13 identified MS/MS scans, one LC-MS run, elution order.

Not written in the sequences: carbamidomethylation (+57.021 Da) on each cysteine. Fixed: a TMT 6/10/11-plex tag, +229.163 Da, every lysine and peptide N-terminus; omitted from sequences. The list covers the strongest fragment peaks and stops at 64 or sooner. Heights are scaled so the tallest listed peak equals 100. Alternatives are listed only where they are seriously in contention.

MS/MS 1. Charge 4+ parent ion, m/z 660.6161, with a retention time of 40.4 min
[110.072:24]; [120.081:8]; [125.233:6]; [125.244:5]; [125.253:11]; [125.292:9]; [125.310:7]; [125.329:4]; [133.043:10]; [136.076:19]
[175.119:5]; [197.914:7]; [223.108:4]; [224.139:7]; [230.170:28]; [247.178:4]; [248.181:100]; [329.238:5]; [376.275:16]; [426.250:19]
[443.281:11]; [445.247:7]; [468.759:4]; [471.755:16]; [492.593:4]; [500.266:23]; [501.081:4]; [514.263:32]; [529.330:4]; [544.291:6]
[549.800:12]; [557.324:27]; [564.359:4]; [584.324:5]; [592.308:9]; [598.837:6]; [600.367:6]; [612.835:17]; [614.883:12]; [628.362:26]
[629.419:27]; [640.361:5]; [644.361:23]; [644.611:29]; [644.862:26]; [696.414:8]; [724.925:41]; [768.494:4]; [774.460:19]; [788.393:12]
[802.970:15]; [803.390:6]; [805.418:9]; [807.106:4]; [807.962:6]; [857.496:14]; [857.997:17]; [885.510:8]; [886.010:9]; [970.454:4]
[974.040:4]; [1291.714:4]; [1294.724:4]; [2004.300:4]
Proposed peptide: VNNACM(ox)VGVGYTQTLRPGVK selected as M+1
P(correct): 0.90
Other possibilities: none
Peak identities: [(133.043, "imm C(cam)"), (136.076, "imm Y"), (230.170, "whole tag"), (329.238, "b1"), (376.275, "y1"), (443.281, "b2"), (529.330, "a3"), (557.324, "b3"), (564.359, "y8 2+"), (600.367, "a4"), (614.883, "y9 2+"), (628.362, "b4"), (629.419, "y4"), (644.361, "prec-CH4SO 4+"), (644.611, "prec-CH4SO 4+ isotope"), (644.862, "prec-CH4SO 4+ 2nd isotope"), (696.414, "y10 2+"), (724.925, "y11 2+"), (768.494, "y5-NH3"), (774.460, "y12 2+"), (788.393, "b5"), (802.970, "y13 2+")]

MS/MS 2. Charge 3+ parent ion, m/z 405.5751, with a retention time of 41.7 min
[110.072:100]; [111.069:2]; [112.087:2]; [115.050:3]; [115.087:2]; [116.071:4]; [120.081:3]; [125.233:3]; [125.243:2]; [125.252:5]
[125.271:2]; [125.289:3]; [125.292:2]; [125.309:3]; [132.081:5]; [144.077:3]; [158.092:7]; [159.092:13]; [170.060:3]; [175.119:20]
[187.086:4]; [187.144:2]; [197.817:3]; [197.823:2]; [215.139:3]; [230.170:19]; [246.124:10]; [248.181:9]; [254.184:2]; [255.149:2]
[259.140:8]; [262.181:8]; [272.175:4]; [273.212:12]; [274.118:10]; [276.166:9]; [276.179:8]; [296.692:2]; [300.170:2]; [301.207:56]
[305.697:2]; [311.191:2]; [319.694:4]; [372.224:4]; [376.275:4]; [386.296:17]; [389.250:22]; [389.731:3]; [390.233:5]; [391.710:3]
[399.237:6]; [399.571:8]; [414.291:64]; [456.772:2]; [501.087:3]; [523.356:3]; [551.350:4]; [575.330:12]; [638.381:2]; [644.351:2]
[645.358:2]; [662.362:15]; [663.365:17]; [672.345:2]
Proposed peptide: ALHSWLTR selected as M+2
P(correct): 0.99
Other possibilities: none
Peak identities: [(110.072, "imm H"), (112.087, "imm R-NH3"), (158.092, "y1-NH3"), (159.092, "imm W"), (175.119, "y1"), (187.144, "internal-LT-CO"), (215.139, "internal-LT"), (230.170, "whole tag"), (246.124, "internal-SW-CO"), (259.140, "y2-NH3"), (272.175, "internal-WL-CO"), (273.212, "a1"), (274.118, "internal-SW"), (276.166, "y2"), (276.179, "b3 2+"), (300.170, "internal-WL"), (301.207, "b1"), (319.694, "b4 2+"), (372.224, "y3-NH3"), (386.296, "a2"), (389.250, "y3"), (414.291, "b2"), (523.356, "a3"), (551.350, "b3"), (575.330, "y4"), (638.381, "b4"), (644.351, "y5-H2O"), (645.358, "y5-H2O isotope"), (662.362, "y5"), (663.365, "y5 isotope")]

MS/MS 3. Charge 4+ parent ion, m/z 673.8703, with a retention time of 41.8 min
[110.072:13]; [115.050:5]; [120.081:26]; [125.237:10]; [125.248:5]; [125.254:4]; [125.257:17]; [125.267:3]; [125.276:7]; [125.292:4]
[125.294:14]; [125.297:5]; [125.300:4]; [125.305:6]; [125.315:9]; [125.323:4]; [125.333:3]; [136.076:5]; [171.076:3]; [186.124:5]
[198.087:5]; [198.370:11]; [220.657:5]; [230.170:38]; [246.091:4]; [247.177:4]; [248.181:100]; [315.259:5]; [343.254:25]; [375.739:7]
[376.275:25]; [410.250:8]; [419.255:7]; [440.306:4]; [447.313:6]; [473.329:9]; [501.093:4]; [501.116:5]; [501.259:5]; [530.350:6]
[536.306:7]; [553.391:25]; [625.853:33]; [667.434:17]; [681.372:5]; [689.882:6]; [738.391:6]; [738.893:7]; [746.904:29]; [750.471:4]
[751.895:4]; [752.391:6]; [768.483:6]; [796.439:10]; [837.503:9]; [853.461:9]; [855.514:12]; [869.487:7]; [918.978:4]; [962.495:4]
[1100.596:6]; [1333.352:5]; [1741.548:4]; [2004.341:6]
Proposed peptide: IPINTSMNVNQPQRPVHCK selected as M+1
P(correct): 0.99
Other possibilities: none
Peak identities: [(110.072, "imm H"), (230.170, "whole tag"), (246.091, "internal-MN"), (315.259, "a1"), (343.254, "b1"), (376.275, "y1"), (440.306, "b2"), (536.306, "y2"), (553.391, "b3"), (625.853, "y8 2+"), (667.434, "b4"), (681.372, "y9-NH3 2+"), (689.882, "y9 2+"), (738.391, "y10-NH3 2+"), (738.893, "y10-NH3 2+ isotope"), (746.904, "y10 2+"), (750.471, "b5-H2O"), (768.483, "b5"), (796.439, "y11 2+"), (837.503, "b6-H2O"), (853.461, "y12 2+"), (855.514, "b6"), (869.487, "y5"), (918.978, "y13 2+"), (962.495, "y14 2+"), (1100.596, "b8")]

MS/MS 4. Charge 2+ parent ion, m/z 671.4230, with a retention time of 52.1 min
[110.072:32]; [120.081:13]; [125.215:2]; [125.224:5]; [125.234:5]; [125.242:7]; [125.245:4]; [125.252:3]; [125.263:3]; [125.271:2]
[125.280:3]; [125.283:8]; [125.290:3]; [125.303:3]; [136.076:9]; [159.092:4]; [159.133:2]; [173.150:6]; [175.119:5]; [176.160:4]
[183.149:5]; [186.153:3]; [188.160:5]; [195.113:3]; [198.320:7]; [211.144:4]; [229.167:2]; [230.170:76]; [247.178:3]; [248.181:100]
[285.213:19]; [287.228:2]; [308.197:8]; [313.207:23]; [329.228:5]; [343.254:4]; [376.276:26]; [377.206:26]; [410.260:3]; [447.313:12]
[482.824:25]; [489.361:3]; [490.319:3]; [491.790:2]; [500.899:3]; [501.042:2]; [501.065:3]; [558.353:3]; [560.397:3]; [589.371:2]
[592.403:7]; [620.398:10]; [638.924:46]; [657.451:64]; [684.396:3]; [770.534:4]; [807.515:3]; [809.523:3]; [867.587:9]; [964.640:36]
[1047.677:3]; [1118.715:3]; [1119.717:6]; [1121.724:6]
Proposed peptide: M(ox)PPIPLAK selected as M+1
P(correct): 0.99
Other possibilities: none
Peak identities: [(230.170, "whole tag"), (308.197, "internal-PPI"), (329.228, "y4 2+"), (376.276, "y1"), (377.206, "b1"), (410.260, "b2-CH4SO"), (447.313, "y2"), (482.824, "y7 2+"), (560.397, "y3"), (589.371, "internal-PPIPLA"), (620.398, "b4-CH4SO"), (638.924, "prec-CH4SO 2+"), (657.451, "y4"), (684.396, "b4"), (770.534, "y5"), (867.587, "y6"), (964.640, "y7")]

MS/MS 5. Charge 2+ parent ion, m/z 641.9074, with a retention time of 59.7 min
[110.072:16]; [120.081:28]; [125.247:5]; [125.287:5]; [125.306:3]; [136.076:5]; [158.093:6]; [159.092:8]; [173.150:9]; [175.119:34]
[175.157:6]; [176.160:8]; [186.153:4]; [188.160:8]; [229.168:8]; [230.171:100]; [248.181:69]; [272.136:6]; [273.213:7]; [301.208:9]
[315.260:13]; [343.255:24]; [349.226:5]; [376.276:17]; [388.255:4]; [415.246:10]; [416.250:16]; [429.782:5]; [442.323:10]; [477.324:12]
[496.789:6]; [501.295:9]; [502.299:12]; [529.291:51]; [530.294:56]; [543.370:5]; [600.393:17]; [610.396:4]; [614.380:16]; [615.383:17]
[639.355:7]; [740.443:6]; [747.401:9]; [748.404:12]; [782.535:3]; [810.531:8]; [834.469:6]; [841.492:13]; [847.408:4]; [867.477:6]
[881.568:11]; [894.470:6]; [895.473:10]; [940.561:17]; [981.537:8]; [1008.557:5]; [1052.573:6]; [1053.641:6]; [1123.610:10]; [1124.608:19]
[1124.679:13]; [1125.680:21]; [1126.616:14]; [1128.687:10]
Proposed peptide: LVTGPLALNR
P(correct): 0.99
Other possibilities: none
Peak identities: [(158.093, "y1-NH3"), (175.119, "y1"), (230.171, "whole tag"), (272.136, "y2-NH3"), (315.260, "a1"), (343.255, "b1"), (442.323, "b2"), (543.370, "b3"), (600.393, "b4"), (740.443, "y7"), (782.535, "a6"), (810.531, "b6"), (841.492, "y8"), (881.568, "b7"), (940.561, "y9")]

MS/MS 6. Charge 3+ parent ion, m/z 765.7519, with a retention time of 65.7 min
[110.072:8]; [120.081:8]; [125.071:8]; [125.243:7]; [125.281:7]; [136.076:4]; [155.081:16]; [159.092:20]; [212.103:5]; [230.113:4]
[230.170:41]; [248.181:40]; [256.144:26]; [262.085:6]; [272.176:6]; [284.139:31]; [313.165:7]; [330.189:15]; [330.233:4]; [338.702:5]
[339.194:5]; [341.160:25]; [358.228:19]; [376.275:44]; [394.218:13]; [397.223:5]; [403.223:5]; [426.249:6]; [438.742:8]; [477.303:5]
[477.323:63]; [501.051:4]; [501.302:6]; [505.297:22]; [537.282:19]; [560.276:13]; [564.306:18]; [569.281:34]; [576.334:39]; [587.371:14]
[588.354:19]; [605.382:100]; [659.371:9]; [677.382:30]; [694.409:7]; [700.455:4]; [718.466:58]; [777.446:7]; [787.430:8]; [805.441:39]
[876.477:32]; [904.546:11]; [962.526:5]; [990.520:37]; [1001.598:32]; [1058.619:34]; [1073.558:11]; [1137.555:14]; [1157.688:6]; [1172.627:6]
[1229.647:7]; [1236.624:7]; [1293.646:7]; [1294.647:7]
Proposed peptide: QFATQANM(ox)VGPWIQTK selected as M+1
P(correct): 0.99
Other possibilities: none
Peak identities: [(120.081, "imm F"), (155.081, "internal-GP"), (159.092, "imm W"), (212.103, "internal-TQ-H2O"), (230.113, "internal-TQ"), (230.170, "whole tag"), (256.144, "internal-PW-CO"), (262.085, "internal-NM(ox)"), (284.139, "internal-PW"), (330.233, "a1"), (341.160, "internal-GPW"), (358.228, "b1"), (376.275, "y1"), (397.223, "internal-PWI"), (477.303, "a2"), (477.323, "y2"), (501.302, "y6 2+"), (505.297, "b2"), (576.334, "b3"), (587.371, "y3-H2O"), (588.354, "y3-NH3"), (605.382, "y3"), (659.371, "b4-H2O"), (677.382, "b4"), (700.455, "y4-H2O"), (718.466, "y4"), (777.446, "a5"), (787.430, "b5-H2O"), (805.441, "b5"), (876.477, "b6"), (904.546, "y5"), (962.526, "a7"), (990.520, "b7"), (1001.598, "y6"), (1058.619, "y7"), (1073.558, "b8-CH4SO"), (1137.555, "b8"), (1157.688, "y8"), (1172.627, "b9-CH4SO"), (1229.647, "b10-CH4SO"), (1236.624, "b9"), (1293.646, "b10"), (1294.647, "b10 isotope")]

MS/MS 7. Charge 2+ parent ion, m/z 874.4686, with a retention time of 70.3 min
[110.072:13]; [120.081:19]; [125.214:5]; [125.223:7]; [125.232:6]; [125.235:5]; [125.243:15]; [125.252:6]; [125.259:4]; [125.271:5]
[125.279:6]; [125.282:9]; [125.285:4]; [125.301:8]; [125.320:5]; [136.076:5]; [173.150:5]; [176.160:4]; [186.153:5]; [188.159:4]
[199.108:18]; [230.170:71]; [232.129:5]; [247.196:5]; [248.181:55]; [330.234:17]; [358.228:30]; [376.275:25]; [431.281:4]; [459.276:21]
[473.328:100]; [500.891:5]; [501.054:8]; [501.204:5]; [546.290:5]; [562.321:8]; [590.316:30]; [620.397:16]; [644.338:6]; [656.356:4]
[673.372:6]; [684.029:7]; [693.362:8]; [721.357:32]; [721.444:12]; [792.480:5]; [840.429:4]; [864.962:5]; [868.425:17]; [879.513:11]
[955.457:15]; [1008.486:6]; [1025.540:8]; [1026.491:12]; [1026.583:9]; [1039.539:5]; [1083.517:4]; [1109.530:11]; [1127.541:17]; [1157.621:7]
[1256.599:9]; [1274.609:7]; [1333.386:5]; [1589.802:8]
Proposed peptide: QTMMFSATFPK selected as M+1
P(correct): 0.99
Other possibilities: none
Peak identities: [(120.081, "imm F"), (230.170, "whole tag"), (330.234, "a1"), (358.228, "b1"), (376.275, "y1"), (431.281, "a2"), (459.276, "b2"), (473.328, "y2"), (562.321, "a3"), (590.316, "b3"), (620.397, "y3"), (693.362, "a4"), (721.357, "b4"), (721.444, "y4"), (792.480, "y5"), (840.429, "a5"), (864.962, "prec-H2O 2+"), (868.425, "b5"), (879.513, "y6"), (955.457, "b6"), (1008.486, "b7-H2O"), (1026.491, "b7"), (1026.583, "y7"), (1109.530, "b8-H2O"), (1127.541, "b8"), (1157.621, "y8"), (1256.599, "b9-H2O"), (1274.609, "b9")]

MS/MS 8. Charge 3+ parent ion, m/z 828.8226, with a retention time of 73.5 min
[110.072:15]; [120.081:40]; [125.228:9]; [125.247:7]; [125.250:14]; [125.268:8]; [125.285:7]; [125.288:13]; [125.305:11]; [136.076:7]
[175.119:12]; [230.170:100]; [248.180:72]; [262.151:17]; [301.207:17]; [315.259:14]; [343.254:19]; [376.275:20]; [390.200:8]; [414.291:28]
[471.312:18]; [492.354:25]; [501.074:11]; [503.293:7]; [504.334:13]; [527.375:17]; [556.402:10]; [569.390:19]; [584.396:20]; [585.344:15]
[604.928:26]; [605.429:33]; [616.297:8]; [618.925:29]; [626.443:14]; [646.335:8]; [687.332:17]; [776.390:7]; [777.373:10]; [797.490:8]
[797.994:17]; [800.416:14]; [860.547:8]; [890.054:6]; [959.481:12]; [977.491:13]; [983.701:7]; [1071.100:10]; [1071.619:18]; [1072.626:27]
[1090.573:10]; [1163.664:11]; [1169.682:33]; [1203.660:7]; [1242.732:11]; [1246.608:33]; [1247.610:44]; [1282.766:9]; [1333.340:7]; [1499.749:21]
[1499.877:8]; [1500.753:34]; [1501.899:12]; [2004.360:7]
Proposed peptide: IAIVKPGVPMEIALNSESR selected as M+2
P(correct): 0.99
Other possibilities: none
Peak identities: [(175.119, "y1"), (230.170, "whole tag"), (262.151, "y2"), (315.259, "a1"), (343.254, "b1"), (414.291, "b2"), (492.354, "b5 2+"), (527.375, "b3"), (569.390, "b7 2+"), (618.925, "b8 2+"), (626.443, "b4"), (776.390, "y7"), (797.490, "b11 2+"), (797.994, "b11 2+ isotope"), (983.701, "b5"), (1246.608, "y11"), (1247.610, "y11 isotope"), (1499.749, "y14"), (1500.753, "y14 isotope")]

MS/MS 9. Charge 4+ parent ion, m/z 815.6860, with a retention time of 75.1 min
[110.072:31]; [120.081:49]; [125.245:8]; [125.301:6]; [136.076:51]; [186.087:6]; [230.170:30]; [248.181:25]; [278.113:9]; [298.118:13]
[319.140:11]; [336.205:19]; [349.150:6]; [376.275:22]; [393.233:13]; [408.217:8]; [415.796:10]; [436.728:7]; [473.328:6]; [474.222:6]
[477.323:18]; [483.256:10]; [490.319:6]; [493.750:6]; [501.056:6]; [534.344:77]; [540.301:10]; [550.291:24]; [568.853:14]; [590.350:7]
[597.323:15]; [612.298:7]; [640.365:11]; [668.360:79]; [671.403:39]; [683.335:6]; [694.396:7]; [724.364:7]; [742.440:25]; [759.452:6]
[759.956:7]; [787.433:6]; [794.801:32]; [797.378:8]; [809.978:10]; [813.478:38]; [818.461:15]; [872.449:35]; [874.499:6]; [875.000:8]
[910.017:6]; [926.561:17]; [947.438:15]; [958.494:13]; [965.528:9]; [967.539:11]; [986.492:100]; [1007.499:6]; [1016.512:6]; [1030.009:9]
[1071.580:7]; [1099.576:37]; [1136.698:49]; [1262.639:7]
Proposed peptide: YFGAFGNLYNAETIM(ox)ANPLIAAHGTK selected as M+1
P(correct): 0.95
Other possibilities: none
Peak identities: [(110.072, "imm H"), (120.081, "imm F"), (136.076, "imm Y"), (186.087, "internal-NA"), (230.170, "whole tag"), (278.113, "internal-YN"), (319.140, "internal-FGN"), (336.205, "y4 2+"), (349.150, "internal-YNA"), (376.275, "y1"), (393.233, "b1"), (477.323, "y2"), (534.344, "y3"), (540.301, "b2"), (568.853, "y9 2+"), (597.323, "b3"), (640.365, "a4"), (668.360, "b4"), (671.403, "y4"), (742.440, "y5"), (813.478, "y6"), (872.449, "b6"), (926.561, "y7"), (958.494, "a7"), (986.492, "b7"), (1071.580, "a8"), (1099.576, "b8"), (1136.698, "y9"), (1262.639, "b9")]

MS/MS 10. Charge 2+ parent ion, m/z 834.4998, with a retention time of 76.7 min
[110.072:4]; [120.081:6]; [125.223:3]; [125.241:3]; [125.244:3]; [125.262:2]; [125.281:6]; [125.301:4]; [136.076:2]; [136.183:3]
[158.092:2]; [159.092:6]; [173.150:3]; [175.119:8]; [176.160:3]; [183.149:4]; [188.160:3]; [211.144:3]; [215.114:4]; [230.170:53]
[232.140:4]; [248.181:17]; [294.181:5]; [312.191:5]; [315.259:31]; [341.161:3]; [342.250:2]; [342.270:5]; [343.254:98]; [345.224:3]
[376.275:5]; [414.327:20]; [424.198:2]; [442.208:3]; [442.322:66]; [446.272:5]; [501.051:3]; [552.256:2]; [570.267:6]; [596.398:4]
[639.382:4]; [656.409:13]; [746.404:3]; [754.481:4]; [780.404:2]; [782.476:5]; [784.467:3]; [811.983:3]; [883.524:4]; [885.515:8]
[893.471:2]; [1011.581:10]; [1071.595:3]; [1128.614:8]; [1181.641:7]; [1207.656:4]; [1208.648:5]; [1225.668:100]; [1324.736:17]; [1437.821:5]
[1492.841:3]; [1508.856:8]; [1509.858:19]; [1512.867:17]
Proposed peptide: LVPGWTQPITIGR selected as M+1
P(correct): 0.99
Other possibilities: none
Peak identities: [(158.092, "y1-NH3"), (159.092, "imm W"), (175.119, "y1"), (183.149, "internal-PI-CO"), (211.144, "internal-PI"), (215.114, "y2-NH3"), (230.170, "whole tag"), (232.140, "y2"), (294.181, "internal-PIT-H2O"), (312.191, "internal-PIT"), (315.259, "a1"), (341.161, "internal-PGW"), (343.254, "b1"), (345.224, "y3"), (414.327, "a2"), (442.208, "internal-PGWT"), (442.322, "b2"), (446.272, "y4"), (570.267, "internal-PGWTQ"), (596.398, "b4"), (639.382, "y6-NH3"), (656.409, "y6"), (754.481, "a5"), (782.476, "b5"), (784.467, "y7"), (883.524, "b6"), (885.515, "y8"), (1011.581, "b7"), (1071.595, "y9"), (1128.614, "y10"), (1207.656, "y11-H2O"), (1208.648, "y11-NH3"), (1225.668, "y11"), (1324.736, "y12")]

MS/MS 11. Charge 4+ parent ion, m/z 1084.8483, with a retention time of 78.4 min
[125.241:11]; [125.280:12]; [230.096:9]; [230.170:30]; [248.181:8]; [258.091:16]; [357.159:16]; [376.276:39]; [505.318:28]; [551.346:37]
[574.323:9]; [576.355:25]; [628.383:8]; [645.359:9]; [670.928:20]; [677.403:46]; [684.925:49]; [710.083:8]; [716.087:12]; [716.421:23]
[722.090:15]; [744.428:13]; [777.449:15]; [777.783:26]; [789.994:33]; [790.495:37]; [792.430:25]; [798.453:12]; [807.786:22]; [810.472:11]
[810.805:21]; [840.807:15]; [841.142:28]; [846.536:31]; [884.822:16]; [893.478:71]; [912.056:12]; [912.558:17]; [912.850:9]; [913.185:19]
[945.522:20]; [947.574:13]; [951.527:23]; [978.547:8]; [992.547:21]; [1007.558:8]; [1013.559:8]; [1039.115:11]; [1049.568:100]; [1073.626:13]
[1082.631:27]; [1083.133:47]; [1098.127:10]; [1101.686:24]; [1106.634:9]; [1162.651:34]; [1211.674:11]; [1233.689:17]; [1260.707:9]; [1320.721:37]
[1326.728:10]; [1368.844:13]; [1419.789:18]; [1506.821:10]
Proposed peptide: MNVAVKPGLPILMAGSSSPCVM(ox)LSVSAIGVTDTAEK selected as M+2
P(correct): 0.95
Other possibilities: none
Peak identities: [(230.096, "internal-PC-CO"), (230.170, "whole tag"), (258.091, "internal-PC"), (357.159, "internal-PCV"), (376.276, "y1"), (505.318, "y2"), (551.346, "b6 2+"), (574.323, "b3"), (576.355, "y3"), (628.383, "b8 2+"), (645.359, "b4"), (677.403, "y4"), (684.925, "b9 2+"), (744.428, "b5"), (789.994, "b11 2+"), (790.495, "b11 2+ isotope"), (792.430, "y5"), (846.536, "b12 2+"), (893.478, "y6"), (912.056, "b13 2+"), (912.558, "b13 2+ isotope"), (947.574, "b14 2+"), (992.547, "y7"), (1049.568, "y8"), (1098.127, "b18-NH3 2+"), (1101.686, "b6"), (1106.634, "b18 2+"), (1162.651, "y9"), (1233.689, "y10"), (1320.721, "y11"), (1368.844, "b9"), (1419.789, "y12"), (1506.821, "y13")]

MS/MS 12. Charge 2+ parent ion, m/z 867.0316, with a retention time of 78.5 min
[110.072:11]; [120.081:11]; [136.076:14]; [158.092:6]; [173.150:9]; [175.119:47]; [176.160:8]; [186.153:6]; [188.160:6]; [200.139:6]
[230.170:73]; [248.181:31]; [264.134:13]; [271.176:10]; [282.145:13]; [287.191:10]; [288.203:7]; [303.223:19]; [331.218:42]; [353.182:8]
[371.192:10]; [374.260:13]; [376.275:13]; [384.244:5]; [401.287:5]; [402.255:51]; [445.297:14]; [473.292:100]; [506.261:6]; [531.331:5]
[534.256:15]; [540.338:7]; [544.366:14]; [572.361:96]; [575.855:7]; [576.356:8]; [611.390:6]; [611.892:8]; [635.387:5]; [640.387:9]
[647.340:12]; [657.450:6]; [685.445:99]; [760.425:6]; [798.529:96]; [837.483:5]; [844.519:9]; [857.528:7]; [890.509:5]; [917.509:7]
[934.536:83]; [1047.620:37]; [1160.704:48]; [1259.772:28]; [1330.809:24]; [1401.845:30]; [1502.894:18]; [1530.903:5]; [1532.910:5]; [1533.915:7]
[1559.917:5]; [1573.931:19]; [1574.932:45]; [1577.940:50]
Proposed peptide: TAAVLLPTTAYILR selected as M+1
P(correct): 0.99
Other possibilities: none
Peak identities: [(136.076, "imm Y"), (158.092, "y1-NH3"), (175.119, "y1"), (230.170, "whole tag"), (271.176, "y2-NH3"), (288.203, "y2"), (303.223, "a1"), (331.218, "b1"), (371.192, "internal-PTTA"), (374.260, "a2"), (384.244, "b2-H2O"), (401.287, "y3"), (402.255, "b2"), (445.297, "a3"), (473.292, "b3"), (534.256, "internal-PTTAY"), (544.366, "a4"), (572.361, "b4"), (635.387, "y5"), (647.340, "internal-PTTAYI"), (657.450, "a5"), (685.445, "b5"), (798.529, "b6"), (837.483, "y7"), (857.528, "prec-H2O 2+"), (917.509, "y8-NH3"), (934.536, "y8"), (1047.620, "y9"), (1160.704, "y10"), (1259.772, "y11"), (1330.809, "y12"), (1401.845, "y13")]

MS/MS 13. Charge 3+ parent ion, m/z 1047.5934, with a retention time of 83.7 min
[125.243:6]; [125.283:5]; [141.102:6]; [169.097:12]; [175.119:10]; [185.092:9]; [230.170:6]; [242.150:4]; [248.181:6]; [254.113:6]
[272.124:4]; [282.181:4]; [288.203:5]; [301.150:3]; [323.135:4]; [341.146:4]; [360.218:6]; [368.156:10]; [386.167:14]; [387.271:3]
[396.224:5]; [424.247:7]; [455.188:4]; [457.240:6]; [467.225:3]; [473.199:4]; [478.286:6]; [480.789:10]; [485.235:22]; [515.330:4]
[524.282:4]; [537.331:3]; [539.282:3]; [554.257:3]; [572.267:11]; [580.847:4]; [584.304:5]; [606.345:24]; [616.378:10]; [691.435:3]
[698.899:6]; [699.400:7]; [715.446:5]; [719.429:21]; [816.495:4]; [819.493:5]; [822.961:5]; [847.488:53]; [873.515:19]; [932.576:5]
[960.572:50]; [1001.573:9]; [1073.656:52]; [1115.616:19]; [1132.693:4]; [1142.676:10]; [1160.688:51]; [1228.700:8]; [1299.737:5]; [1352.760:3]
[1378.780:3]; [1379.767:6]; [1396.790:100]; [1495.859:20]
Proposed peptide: TFQLQLLSPSSNVVPALNQGTVTQVIR selected as M+1
P(correct): 0.99
Other possibilities: none
Peak identities: [(141.102, "internal-PA-CO"), (169.097, "internal-PA"), (175.119, "y1"), (185.092, "internal-SP"), (230.170, "whole tag"), (242.150, "internal-QL"), (254.113, "internal-SPS-H2O"), (272.124, "internal-SPS"), (282.181, "internal-PAL"), (288.203, "y2"), (301.150, "internal-SNV"), (386.167, "internal-PSSN"), (387.271, "y3"), (396.224, "internal-PALN"), (478.286, "b2"), (485.235, "internal-PSSNV"), (515.330, "y4"), (524.282, "internal-PALNQ"), (584.304, "internal-PSSNVV"), (606.345, "b3"), (616.378, "y5"), (691.435, "a4"), (698.899, "y13 2+"), (699.400, "y13 2+ isotope"), (715.446, "y6"), (719.429, "b4"), (816.495, "y7"), (819.493, "a5"), (847.488, "b5"), (873.515, "y8"), (932.576, "a6"), (960.572, "b6"), (1001.573, "y9"), (1073.656, "b7"), (1115.616, "y10"), (1132.693, "a8"), (1142.676, "b8-H2O"), (1160.688, "b8"), (1228.700, "y11"), (1299.737, "y12"), (1378.780, "y13-H2O"), (1379.767, "y13-NH3"), (1396.790, "y13"), (1495.859, "y14")]

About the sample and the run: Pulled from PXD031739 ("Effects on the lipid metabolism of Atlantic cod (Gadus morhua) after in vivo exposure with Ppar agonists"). Organism: Gadus morhua. Sample details: material: liver. Proteins were digested with trypsin. Instrument: Q Exactive, HCD.